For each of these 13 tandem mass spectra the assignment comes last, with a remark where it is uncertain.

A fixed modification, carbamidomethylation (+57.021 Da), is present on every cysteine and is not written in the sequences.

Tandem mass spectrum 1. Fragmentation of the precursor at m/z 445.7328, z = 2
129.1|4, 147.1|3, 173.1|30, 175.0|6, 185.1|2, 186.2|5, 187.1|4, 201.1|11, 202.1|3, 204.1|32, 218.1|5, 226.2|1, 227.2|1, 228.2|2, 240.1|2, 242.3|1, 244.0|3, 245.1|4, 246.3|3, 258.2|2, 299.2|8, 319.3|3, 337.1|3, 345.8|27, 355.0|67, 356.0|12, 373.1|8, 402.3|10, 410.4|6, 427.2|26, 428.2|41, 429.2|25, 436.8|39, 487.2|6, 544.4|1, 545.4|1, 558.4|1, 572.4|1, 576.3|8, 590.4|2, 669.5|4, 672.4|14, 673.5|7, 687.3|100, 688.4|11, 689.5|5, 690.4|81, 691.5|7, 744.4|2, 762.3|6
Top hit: SINEKDGK
Estimated confidence: 0.90
Bond coverage: 6 of 7 | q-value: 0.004
Identified fragments:
129.1|4 <y1-H2O>, 147.1|3 <y1>, 173.1|30 <a2>, 175.0|6 <unknown>, 185.1|2 <unknown>, 186.2|5 <y2-H2O>, 187.1|4 <unknown>, 201.1|11 <b2>, 202.1|3 <unknown>, 204.1|32 <y2>, 218.1|5 <unknown>, 226.2|1 <unknown>, 227.2|1 <unknown>, 228.2|2 <unknown>, 240.1|2 <unknown>, 242.3|1 <unknown>, 244.0|3 <unknown>, 245.1|4 <unknown>, 246.3|3 <unknown>, 258.2|2 <unknown>, 299.2|8 <unknown>, 319.3|3 <y3>, 337.1|3 <unknown>, 345.8|27 <y6^2>, 355.0|67 <unknown>, 356.0|12 <unknown>, 373.1|8 <unknown>, 402.3|10 <y7^2>, 410.4|6 <unknown>, 427.2|26 <b4-NH3>, 428.2|41 <unknown>, 429.2|25 <unknown>, 436.8|39 <parent-H2O^2>, 487.2|6 <unknown>, 544.4|1 <unknown>, 545.4|1 <unknown>, 558.4|1 <unknown>, 572.4|1 <b5>, 576.3|8 <y5>, 590.4|2 <unknown>, 669.5|4 <b6-H2O>, 672.4|14 <y6-H2O>, 673.5|7 <unknown>, 687.3|100 <b6>, 688.4|11 <b6 isotope>, 689.5|5 <unknown>, 690.4|81 <y6>, 691.5|7 <y6 isotope>, 744.4|2 <b7>, 762.3|6 <unknown>

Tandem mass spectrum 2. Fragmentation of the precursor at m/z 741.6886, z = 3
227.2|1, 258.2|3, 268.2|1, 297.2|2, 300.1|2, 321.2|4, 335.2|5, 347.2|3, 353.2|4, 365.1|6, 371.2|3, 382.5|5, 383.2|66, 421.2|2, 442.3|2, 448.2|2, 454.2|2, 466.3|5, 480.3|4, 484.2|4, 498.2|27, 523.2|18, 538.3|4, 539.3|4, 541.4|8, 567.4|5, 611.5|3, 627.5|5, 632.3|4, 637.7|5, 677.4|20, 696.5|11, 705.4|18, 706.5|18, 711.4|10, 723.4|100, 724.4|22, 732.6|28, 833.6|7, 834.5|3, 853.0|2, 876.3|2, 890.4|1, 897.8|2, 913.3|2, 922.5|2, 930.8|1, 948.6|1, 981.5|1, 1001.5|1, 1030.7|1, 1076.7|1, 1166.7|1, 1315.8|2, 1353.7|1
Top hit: unidentified

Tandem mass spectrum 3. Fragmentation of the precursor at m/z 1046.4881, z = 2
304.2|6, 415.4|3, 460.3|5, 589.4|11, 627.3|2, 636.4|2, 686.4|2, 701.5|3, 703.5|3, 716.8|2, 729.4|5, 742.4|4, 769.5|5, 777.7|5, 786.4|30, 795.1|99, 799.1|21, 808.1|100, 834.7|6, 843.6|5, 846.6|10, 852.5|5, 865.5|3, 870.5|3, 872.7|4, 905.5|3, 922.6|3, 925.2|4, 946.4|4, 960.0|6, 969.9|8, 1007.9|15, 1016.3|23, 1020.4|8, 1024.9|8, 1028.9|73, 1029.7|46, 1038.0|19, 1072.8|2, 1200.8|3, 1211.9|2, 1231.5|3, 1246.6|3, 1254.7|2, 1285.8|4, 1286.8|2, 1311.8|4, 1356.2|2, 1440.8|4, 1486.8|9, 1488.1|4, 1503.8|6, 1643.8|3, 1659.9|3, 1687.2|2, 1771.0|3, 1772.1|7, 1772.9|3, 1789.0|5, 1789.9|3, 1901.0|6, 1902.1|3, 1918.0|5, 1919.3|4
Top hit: unassigned

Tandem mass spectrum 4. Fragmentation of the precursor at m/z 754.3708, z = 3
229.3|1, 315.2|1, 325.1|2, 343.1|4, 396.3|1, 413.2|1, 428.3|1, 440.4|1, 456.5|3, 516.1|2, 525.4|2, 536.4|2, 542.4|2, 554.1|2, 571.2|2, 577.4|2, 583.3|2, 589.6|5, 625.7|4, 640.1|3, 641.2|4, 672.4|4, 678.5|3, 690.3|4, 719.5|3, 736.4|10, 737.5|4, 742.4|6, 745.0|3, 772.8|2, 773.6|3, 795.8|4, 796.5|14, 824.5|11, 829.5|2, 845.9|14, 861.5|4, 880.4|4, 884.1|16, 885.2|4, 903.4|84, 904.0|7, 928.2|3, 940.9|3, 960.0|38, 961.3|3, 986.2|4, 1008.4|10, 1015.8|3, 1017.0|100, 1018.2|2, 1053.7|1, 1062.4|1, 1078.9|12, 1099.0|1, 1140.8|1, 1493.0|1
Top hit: VEGGSFYIGSSEYEQGIINVI
Estimated confidence: 0.80
Identified fragments:
229.3|1 <unknown>, 315.2|1 <unknown>, 325.1|2 <b4-H2O>, 343.1|4 <b4>, 396.3|1 <unknown>, 413.2|1 <unknown>, 428.3|1 <unknown>, 440.4|1 <unknown>, 456.5|3 <unknown>, 516.1|2 <unknown>, 525.4|2 <unknown>, 536.4|2 <unknown>, 542.4|2 <unknown>, 554.1|2 <unknown>, 571.2|2 <y5>, 577.4|2 <unknown>, 583.3|2 <unknown>, 589.6|5 <unknown>, 625.7|4 <unknown>, 640.1|3 <unknown>, 641.2|4 <unknown>, 672.4|4 <unknown>, 678.5|3 <unknown>, 690.3|4 <unknown>, 719.5|3 <unknown>, 736.4|10 <unknown>, 737.5|4 <unknown>, 742.4|6 <unknown>, 745.0|3 <unknown>, 772.8|2 <unknown>, 773.6|3 <unknown>, 795.8|4 <unknown>, 796.5|14 <unknown>, 824.5|11 <unknown>, 829.5|2 <unknown>, 845.9|14 <b16^2>, 861.5|4 <unknown>, 880.4|4 <unknown>, 884.1|16 <unknown>, 885.2|4 <unknown>, 903.4|84 <unknown>, 904.0|7 <unknown>, 928.2|3 <unknown>, 940.9|3 <unknown>, 960.0|38 <y17^2>, 961.3|3 <unknown>, 986.2|4 <unknown>, 1008.4|10 <unknown>, 1015.8|3 <unknown>, 1017.0|100 <y19^2>, 1018.2|2 <unknown>, 1053.7|1 <unknown>, 1062.4|1 <unknown>, 1078.9|12 <unknown>, 1099.0|1 <unknown>, 1140.8|1 <unknown>, 1493.0|1 <unknown>

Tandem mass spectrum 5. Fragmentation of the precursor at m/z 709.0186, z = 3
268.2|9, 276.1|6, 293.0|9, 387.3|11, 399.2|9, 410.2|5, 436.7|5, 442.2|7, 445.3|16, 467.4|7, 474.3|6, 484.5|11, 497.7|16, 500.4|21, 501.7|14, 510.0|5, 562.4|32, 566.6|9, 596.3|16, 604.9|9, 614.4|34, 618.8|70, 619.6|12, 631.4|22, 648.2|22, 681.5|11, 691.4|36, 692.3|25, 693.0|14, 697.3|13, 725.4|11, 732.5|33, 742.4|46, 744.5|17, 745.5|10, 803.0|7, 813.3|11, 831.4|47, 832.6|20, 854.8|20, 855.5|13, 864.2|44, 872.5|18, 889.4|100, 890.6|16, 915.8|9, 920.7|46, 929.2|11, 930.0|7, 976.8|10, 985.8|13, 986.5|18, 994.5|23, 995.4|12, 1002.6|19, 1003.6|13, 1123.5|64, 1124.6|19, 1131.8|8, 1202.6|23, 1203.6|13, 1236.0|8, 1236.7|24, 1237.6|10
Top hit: not identified

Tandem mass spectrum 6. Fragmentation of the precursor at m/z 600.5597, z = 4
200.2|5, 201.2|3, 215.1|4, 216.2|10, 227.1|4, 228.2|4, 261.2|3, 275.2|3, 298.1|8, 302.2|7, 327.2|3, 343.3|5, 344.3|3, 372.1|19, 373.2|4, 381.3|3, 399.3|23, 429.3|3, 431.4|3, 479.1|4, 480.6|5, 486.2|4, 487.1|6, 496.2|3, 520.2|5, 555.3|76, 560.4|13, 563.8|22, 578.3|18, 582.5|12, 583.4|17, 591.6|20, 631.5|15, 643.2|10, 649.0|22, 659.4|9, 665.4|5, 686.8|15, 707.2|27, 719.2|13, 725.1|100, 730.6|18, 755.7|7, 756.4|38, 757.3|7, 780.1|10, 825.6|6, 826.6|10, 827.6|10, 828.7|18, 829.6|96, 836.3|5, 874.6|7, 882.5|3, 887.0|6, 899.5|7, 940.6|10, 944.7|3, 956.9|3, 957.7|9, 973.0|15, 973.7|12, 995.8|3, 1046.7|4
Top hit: MRQVQQWLKVDVFASSYADK
Estimated confidence: 0.85
Bond coverage: 8 of 19 | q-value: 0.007
Identified fragments:
200.2|5 <unknown>, 201.2|3 <unknown>, 215.1|4 <unknown>, 216.2|10 <unknown>, 227.1|4 <unknown>, 228.2|4 <unknown>, 261.2|3 <unknown>, 275.2|3 <unknown>, 298.1|8 <unknown>, 302.2|7 <unknown>, 327.2|3 <unknown>, 343.3|5 <unknown>, 344.3|3 <unknown>, 372.1|19 <unknown>, 373.2|4 <unknown>, 381.3|3 <unknown>, 399.3|23 <unknown>, 429.3|3 <unknown>, 431.4|3 <unknown>, 479.1|4 <unknown>, 480.6|5 <unknown>, 486.2|4 <unknown>, 487.1|6 <unknown>, 496.2|3 <y4>, 520.2|5 <unknown>, 555.3|76 <unknown>, 560.4|13 <unknown>, 563.8|22 <unknown>, 578.3|18 <unknown>, 582.5|12 <unknown>, 583.4|17 <y5>, 591.6|20 <unknown>, 631.5|15 <unknown>, 643.2|10 <b5>, 649.0|22 <unknown>, 659.4|9 <unknown>, 665.4|5 <y12^2>, 686.8|15 <unknown>, 707.2|27 <b11^2>, 719.2|13 <unknown>, 725.1|100 <unknown>, 730.6|18 <unknown>, 755.7|7 <unknown>, 756.4|38 <b12^2>, 757.3|7 <unknown>, 780.1|10 <unknown>, 825.6|6 <unknown>, 826.6|10 <unknown>, 827.6|10 <unknown>, 828.7|18 <unknown>, 829.6|96 <b13^2>, 836.3|5 <unknown>, 874.6|7 <unknown>, 882.5|3 <unknown>, 887.0|6 <unknown>, 899.5|7 <unknown>, 940.6|10 <b7-NH3>, 944.7|3 <unknown>, 956.9|3 <unknown>, 957.7|9 <b7>, 973.0|15 <unknown>, 973.7|12 <unknown>, 995.8|3 <unknown>, 1046.7|4 <unknown>

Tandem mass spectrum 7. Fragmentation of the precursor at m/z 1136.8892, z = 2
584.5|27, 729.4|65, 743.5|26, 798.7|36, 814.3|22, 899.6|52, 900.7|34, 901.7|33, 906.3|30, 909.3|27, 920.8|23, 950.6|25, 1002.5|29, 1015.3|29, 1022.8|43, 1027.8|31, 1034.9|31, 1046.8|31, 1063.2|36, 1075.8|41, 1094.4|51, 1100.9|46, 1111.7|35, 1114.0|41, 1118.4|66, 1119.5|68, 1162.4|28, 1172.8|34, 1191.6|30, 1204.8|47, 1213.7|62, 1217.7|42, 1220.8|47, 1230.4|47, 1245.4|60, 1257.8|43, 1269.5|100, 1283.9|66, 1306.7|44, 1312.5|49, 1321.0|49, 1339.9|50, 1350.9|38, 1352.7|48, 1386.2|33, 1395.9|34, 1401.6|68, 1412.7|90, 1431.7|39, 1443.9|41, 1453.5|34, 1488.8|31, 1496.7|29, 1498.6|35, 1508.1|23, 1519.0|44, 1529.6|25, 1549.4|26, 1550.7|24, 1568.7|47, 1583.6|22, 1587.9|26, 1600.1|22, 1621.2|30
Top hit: no confident match

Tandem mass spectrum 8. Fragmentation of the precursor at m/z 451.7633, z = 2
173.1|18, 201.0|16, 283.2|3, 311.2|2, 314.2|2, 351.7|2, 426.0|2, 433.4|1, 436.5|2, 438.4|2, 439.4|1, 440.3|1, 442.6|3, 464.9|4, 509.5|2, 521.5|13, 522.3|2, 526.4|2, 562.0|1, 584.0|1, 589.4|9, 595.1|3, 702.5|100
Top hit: TVIDLVDK
Estimated confidence: 0.55
Identified fragments:
173.1|18 <a2>, 201.0|16 <b2>, 283.2|3 <unknown>, 311.2|2 <unknown>, 314.2|2 <b3>, 351.7|2 <unknown>, 426.0|2 <unknown>, 433.4|1 <unknown>, 436.5|2 <unknown>, 438.4|2 <unknown>, 439.4|1 <unknown>, 440.3|1 <unknown>, 442.6|3 <unknown>, 464.9|4 <unknown>, 509.5|2 <unknown>, 521.5|13 <unknown>, 522.3|2 <unknown>, 526.4|2 <unknown>, 562.0|1 <unknown>, 584.0|1 <unknown>, 589.4|9 <y5>, 595.1|3 <unknown>, 702.5|100 <y6>

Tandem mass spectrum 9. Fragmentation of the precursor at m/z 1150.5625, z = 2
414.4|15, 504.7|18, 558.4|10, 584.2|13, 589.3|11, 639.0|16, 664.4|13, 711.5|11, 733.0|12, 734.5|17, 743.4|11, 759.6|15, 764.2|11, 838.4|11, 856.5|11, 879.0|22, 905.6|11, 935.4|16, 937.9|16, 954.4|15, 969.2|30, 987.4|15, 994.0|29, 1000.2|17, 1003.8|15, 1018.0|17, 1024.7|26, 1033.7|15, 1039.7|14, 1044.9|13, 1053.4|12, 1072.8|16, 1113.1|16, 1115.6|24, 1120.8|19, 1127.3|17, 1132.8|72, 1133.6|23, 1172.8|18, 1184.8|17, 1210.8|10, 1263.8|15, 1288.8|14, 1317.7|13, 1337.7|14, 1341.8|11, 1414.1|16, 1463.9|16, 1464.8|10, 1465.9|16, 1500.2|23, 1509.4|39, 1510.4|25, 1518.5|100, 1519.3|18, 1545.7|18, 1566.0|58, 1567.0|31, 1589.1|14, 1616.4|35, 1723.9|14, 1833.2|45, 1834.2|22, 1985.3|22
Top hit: unknown

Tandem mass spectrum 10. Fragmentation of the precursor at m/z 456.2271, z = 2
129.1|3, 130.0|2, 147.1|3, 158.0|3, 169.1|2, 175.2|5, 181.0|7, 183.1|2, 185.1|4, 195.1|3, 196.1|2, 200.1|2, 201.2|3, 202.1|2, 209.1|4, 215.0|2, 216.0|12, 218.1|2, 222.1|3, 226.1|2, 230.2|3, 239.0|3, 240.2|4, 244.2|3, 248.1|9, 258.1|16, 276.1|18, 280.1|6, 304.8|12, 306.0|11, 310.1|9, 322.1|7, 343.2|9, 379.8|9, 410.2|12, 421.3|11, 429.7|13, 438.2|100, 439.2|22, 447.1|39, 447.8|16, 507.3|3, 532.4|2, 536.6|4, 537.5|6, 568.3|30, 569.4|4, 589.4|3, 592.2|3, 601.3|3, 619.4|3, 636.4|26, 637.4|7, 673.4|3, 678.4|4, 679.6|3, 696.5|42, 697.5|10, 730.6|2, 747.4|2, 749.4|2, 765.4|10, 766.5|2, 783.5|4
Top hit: SQKYEEK
Estimated confidence: 0.70
Identified fragments:
129.1|3 <y1-H2O>, 130.0|2 <unknown>, 147.1|3 <y1>, 158.0|3 <unknown>, 169.1|2 <unknown>, 175.2|5 <unknown>, 181.0|7 <unknown>, 183.1|2 <unknown>, 185.1|4 <unknown>, 195.1|3 <unknown>, 196.1|2 <unknown>, 200.1|2 <unknown>, 201.2|3 <unknown>, 202.1|2 <unknown>, 209.1|4 <unknown>, 215.0|2 <unknown>, 216.0|12 <b2>, 218.1|2 <unknown>, 222.1|3 <unknown>, 226.1|2 <unknown>, 230.2|3 <unknown>, 239.0|3 <unknown>, 240.2|4 <unknown>, 244.2|3 <unknown>, 248.1|9 <unknown>, 258.1|16 <y2-H2O>, 276.1|18 <y2>, 280.1|6 <unknown>, 304.8|12 <unknown>, 306.0|11 <unknown>, 310.1|9 <unknown>, 322.1|7 <unknown>, 343.2|9 <unknown>, 379.8|9 <unknown>, 410.2|12 <unknown>, 421.3|11 <unknown>, 429.7|13 <unknown>, 438.2|100 <unknown>, 439.2|22 <unknown>, 447.1|39 <parent-H2O^2>, 447.8|16 <unknown>, 507.3|3 <b4>, 532.4|2 <unknown>, 536.6|4 <unknown>, 537.5|6 <unknown>, 568.3|30 <y4>, 569.4|4 <y4 isotope>, 589.4|3 <unknown>, 592.2|3 <unknown>, 601.3|3 <unknown>, 619.4|3 <b5-NH3>, 636.4|26 <b5>, 637.4|7 <b5 isotope>, 673.4|3 <unknown>, 678.4|4 <y5-H2O>, 679.6|3 <unknown>, 696.5|42 <y5>, 697.5|10 <y5 isotope>, 730.6|2 <unknown>, 747.4|2 <b6-H2O>, 749.4|2 <unknown>, 765.4|10 <b6>, 766.5|2 <b6 isotope>, 783.5|4 <unknown>

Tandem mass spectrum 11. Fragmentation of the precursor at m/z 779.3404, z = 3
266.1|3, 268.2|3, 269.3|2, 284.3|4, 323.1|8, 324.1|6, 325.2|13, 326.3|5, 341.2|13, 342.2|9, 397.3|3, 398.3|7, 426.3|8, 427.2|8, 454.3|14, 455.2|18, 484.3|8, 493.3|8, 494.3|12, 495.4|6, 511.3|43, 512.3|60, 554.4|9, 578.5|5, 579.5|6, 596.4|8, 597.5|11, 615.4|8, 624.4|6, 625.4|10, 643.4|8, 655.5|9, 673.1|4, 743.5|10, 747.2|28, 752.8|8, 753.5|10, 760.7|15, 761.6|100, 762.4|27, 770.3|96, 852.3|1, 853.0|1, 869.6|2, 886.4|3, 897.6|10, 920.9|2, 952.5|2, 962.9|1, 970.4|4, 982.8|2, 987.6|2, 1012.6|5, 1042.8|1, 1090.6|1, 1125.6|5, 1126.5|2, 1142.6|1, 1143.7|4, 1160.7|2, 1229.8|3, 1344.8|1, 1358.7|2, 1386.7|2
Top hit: unknown

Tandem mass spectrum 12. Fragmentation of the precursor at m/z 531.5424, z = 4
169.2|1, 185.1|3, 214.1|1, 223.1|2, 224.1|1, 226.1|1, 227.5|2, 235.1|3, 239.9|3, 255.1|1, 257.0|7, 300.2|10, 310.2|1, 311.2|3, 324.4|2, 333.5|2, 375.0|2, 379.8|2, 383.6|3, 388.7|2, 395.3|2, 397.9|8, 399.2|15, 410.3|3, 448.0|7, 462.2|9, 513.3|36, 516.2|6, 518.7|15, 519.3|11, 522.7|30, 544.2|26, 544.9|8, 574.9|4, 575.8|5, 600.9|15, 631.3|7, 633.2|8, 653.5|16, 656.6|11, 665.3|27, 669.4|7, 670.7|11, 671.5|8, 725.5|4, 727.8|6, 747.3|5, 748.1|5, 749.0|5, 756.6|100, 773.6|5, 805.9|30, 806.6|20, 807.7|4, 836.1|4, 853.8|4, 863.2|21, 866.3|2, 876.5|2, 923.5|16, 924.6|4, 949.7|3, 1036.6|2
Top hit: no reliable match

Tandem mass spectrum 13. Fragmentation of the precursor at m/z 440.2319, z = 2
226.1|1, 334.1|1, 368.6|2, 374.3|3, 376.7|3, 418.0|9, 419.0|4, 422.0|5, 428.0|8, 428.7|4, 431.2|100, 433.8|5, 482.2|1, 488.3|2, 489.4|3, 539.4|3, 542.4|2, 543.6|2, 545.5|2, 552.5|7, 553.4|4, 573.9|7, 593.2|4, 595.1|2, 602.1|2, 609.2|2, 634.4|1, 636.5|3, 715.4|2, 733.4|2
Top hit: ENFDKVK
Estimated confidence: 0.95
Bond coverage: 2 of 6 | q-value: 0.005
Identified fragments:
226.1|1 <unknown>, 334.1|1 <unknown>, 368.6|2 <unknown>, 374.3|3 <unknown>, 376.7|3 <unknown>, 418.0|9 <unknown>, 419.0|4 <unknown>, 422.0|5 <unknown>, 428.0|8 <unknown>, 428.7|4 <unknown>, 431.2|100 <parent-H2O^2>, 433.8|5 <unknown>, 482.2|1 <unknown>, 488.3|2 <b4-H2O>, 489.4|3 <y4>, 539.4|3 <unknown>, 542.4|2 <unknown>, 543.6|2 <unknown>, 545.5|2 <unknown>, 552.5|7 <unknown>, 553.4|4 <unknown>, 573.9|7 <unknown>, 593.2|4 <unknown>, 595.1|2 <unknown>, 602.1|2 <unknown>, 609.2|2 <unknown>, 634.4|1 <unknown>, 636.5|3 <y5>, 715.4|2 <b6-H2O>, 733.4|2 <unknown>

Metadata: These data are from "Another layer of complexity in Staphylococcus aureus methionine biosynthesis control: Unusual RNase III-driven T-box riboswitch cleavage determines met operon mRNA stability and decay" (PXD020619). Source organism: Staphylococcus aureus subsp. aureus str. Newman. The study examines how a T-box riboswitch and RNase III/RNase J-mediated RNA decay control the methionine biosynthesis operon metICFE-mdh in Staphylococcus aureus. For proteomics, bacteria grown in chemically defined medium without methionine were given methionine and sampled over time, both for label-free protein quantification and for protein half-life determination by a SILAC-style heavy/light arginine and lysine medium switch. The proteins were cleaved with trypsin. Fragment masses are of low resolution, good to about 0.5 m/z.